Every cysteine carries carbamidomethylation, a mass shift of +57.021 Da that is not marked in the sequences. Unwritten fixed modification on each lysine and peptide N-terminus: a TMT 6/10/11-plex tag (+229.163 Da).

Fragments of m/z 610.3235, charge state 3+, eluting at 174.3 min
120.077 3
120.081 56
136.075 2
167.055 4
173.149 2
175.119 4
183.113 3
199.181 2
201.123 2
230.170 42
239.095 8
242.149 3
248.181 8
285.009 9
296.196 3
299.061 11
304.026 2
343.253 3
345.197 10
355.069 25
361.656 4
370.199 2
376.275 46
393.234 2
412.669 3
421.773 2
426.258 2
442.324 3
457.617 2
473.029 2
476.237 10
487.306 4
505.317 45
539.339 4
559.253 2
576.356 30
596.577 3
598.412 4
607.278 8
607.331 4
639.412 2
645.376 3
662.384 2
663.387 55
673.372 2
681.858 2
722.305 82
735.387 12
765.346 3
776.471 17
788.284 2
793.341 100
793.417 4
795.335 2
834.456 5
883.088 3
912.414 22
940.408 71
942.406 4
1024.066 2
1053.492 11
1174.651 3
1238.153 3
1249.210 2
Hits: {"DMMDAFILSAEK": "99%"}
PTMs: only the fixed ones
Chemical formula: C75[13C]8H135N15[15N]2O24S2
Mass error: -1.6 ppm
Bonds covered: 11 of 11
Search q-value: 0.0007
Taxon: Homo sapiens
Order taken from the database: none
Ions assigned: 793.34 = b5, 722.31 = b4, 940.41 = b6, 120.08 = immonium F, 663.39 = y4, 376.28 = y1, 505.32 = y2, 230.17 = cleaved tag, 576.36 = y3, 912.41 = a6, 776.47 = y5, 1053.49 = b7, 476.24 = b2, 345.20 = b1, 607.28 = b3, 487.31 = y2-18, 765.35 = a5, 645.38 = y4-18, 183.11 = int. LS-18, 201.12 = int. LS

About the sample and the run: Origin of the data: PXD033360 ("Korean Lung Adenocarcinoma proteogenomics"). Organism(s): Homo sapiens. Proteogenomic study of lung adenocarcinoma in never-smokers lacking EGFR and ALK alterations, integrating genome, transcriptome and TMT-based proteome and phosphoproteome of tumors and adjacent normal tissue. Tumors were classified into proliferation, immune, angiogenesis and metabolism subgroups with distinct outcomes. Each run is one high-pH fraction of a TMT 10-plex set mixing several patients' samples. Sample conditions: material: lung tissue; clinical group: never-smoker lung adenocarcinoma without EGFR or ALK alteration; extract: tryptic peptides, high-pH reversed-phase fraction, global proteome; fraction: 22. The protease here was trypsin. Data were collected with HCD fragmentation on Q Exactive.